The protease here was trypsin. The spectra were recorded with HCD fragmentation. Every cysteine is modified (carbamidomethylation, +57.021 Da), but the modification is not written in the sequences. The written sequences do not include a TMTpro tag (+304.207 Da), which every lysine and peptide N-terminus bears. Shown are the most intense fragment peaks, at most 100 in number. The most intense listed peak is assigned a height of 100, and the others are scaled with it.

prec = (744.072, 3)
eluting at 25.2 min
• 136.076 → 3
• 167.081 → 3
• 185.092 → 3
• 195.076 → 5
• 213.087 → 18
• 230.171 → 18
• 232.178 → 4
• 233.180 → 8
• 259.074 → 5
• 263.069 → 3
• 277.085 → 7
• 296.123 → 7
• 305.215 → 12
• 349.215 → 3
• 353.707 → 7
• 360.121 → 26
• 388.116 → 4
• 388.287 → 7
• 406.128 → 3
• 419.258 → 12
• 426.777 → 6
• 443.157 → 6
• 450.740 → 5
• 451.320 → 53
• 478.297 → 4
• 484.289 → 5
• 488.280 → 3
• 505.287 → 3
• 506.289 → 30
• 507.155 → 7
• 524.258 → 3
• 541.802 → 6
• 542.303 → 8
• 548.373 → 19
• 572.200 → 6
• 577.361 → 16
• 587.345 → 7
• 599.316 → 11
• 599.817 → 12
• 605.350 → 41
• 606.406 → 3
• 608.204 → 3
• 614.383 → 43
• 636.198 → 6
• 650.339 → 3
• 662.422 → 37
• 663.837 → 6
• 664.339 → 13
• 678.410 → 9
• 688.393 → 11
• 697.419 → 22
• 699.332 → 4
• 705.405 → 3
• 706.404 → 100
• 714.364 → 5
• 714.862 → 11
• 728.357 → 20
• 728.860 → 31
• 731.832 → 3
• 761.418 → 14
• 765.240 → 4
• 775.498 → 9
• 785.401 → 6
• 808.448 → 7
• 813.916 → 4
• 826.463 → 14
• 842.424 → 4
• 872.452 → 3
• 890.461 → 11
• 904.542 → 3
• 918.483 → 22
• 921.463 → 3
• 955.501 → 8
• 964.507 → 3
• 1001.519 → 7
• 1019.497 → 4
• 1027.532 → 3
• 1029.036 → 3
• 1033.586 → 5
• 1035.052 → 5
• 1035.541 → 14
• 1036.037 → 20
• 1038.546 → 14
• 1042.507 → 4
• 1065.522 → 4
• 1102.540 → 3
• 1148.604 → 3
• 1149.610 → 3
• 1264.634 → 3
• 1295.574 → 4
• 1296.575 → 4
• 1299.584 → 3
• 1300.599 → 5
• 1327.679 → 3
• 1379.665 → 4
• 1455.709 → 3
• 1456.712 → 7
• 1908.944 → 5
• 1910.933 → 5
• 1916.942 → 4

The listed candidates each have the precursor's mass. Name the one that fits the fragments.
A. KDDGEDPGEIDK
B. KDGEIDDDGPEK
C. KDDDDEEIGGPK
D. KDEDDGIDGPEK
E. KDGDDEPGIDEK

Option C.

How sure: secure, 99%
Ions assigned:
* 451.320 = y1
* 548.373 = y2
* 662.422 = y4
* 775.498 = y5
* 904.542 = y6
* 1033.586 = y7
* 1148.604 = y8
* 426.777 = b2++
* 484.289 = b3++
* 541.802 = b4++
* 599.316 = b5++
* 663.837 = b6++
* 1455.709 = b7
* 728.357 = b7++
* 305.215 = intact tag
* 542.303 = b4++ 13C
* 599.817 = b5++ 13C
* 728.860 = b7++ 13C
* 1149.610 = y8 13C